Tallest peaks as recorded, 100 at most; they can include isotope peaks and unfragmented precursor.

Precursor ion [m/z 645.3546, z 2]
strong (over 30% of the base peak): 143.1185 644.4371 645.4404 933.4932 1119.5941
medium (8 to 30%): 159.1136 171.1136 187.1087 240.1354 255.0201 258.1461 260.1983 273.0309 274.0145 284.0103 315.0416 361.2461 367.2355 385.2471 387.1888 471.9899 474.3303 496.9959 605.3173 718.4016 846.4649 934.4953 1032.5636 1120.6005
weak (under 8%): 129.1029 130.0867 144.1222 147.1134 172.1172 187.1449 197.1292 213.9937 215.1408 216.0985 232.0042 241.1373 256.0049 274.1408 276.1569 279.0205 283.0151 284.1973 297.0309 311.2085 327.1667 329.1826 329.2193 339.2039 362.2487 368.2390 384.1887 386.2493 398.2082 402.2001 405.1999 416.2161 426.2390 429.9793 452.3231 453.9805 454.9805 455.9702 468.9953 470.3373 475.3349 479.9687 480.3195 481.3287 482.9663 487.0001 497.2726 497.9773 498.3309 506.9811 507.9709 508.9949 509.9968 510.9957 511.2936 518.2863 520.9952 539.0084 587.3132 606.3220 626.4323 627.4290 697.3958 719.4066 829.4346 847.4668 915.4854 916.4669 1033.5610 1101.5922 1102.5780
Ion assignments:
y1 147.1134
y2 276.1569
y3 405.1999
y4 518.2863
y5 605.3173
y6 718.4016
y7 846.4649
y8 933.4932
y9 1032.5636
y10 1119.5941
b2 171.1136
b3 258.1461
y1-18 129.1029
y1-17 130.0867
y3-18 387.1888
y7-17 829.4346
y8-18 915.4854
y8-17 916.4669
y10-18 1101.5922
y10-17 1102.5780
b3-18 240.1354
b4-18 339.2039
b5-18 426.2390
a2 143.1185
int. VS-28 159.1136
int. VS 187.1087
int. SQ 216.0985
int. SVS 274.1408
int. SQI 329.1826
int. SVSQ 402.2001
int. SQIS 416.2161
a2 M+1 144.1222
b2 M+1 172.1172
b3-18 M+1 241.1373
y5 M+1 606.3220
y6 M+1 719.4066
y7 M+1 847.4668
y8 M+1 934.4953
y9 M+1 1033.5610
y10 M+1 1120.6005
Proposed peptide: AVSVSQISIEEK
Assignment confidence: 0.99
Not ruled out: none
Modifications: none
Molecular formula: C55H96N14O21
Share of listed intensity explained: 48%
Backbone bonds with an ion: 10 of 11
Source protein: Glycogenin-2 (GYG2, O15488)
Position in protein: 452-463
Neutral mass: 1288.695 Da

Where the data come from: Biological source: Homo sapiens. Precursors were fragmented using HCD.